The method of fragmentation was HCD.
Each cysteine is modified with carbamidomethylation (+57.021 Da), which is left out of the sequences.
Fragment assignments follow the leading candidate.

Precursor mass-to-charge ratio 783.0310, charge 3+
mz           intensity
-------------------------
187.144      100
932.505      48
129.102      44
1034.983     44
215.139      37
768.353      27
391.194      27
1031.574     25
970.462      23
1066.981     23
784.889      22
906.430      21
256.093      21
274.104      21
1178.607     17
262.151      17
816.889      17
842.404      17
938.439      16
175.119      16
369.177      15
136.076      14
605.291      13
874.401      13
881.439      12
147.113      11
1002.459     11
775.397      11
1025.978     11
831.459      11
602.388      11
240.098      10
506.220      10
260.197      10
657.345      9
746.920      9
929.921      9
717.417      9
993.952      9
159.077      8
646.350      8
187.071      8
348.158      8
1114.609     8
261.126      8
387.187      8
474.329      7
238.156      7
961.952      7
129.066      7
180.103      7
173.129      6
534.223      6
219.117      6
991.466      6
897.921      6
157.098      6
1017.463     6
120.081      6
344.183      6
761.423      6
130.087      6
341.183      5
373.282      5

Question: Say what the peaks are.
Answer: 187.144: a2, 1034.983: y17-CH4SO++, 215.139: b2, 768.353: y6, 391.194: y3, 970.462: y16-CH4SO++, 1066.981: y17++, 784.889: y13-CH4SO++, 906.430: y15-CH4SO++, 262.151: y2, 816.889: y13++, 842.404: y14-CH4SO++, 938.439: y15++, 175.119: y1, 136.076: immonium Y, 605.291: y5, 874.401: y14++, 881.439: y7, 1002.459: y16++, 506.220: y4, 657.345: y10++, 929.921: y15-NH3++, 993.952: y16-NH3++, 344.183: b3

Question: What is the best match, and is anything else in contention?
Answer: TLEQQDGM(+15.99)DRYLIYVDESR
Estimated probability: 0.99
Also possible: nothing close